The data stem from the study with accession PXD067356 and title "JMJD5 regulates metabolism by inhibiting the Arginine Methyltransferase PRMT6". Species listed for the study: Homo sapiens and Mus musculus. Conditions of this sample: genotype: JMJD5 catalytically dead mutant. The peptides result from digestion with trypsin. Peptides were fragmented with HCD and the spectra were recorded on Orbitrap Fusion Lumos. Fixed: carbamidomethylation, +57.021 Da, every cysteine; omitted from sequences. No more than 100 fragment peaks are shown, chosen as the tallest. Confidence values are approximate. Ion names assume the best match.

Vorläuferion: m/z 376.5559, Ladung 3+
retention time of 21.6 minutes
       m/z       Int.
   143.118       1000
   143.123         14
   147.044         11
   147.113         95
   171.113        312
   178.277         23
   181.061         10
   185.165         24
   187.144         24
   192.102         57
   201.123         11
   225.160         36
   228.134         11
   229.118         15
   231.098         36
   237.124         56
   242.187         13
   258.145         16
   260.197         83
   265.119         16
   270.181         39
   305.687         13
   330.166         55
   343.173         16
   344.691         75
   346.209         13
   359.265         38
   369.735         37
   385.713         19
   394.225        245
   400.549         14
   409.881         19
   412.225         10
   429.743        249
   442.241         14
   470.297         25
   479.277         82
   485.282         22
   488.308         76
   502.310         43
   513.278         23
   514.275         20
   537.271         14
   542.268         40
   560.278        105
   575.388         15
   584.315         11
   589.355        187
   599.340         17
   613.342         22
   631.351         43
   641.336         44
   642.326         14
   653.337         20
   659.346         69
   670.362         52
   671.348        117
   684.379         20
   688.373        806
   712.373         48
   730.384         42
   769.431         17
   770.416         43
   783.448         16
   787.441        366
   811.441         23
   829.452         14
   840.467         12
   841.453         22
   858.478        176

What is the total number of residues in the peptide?
11 amino acid residues.

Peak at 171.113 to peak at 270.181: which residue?
The match is valine (V): gap 99.068, residue mass 99.068.

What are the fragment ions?
147.113 (y1); 346.209 (y3); 502.310 (y4); 631.351 (y5); 688.373 (y6); 344.691 (y6++); 787.441 (y7); 394.225 (y7++); 858.478 (y8); 429.743 (y8++); 479.277 (y9++); 171.113 (b2); 270.181 (b3); 258.145 (y2-NH3); 485.282 (y4-NH3); 613.342 (y5-H2O); 670.362 (y6-H2O); 671.348 (y6-NH3); 769.431 (y7-H2O); 770.416 (y7-NH3); 385.713 (y7-NH3++); 840.467 (y8-H2O); 841.453 (y8-NH3); 143.118 (a2); 242.187 (a3); 228.134 (int AVG); 343.173 (int GER); 442.241 (int VGER)

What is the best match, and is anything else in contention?
GLVAVGERAQK - very high

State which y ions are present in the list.
y1, y3, y4, y5, y6, y7, y8 and y9.

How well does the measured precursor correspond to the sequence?
With a calculated m/z of 376.5559, the error comes to 0.0 ppm.

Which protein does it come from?
Protein SON (SON, P18583, Homo sapiens), residues 2345 to 2355; it is shared, with other genes numbering 1.

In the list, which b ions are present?
b2 and b3.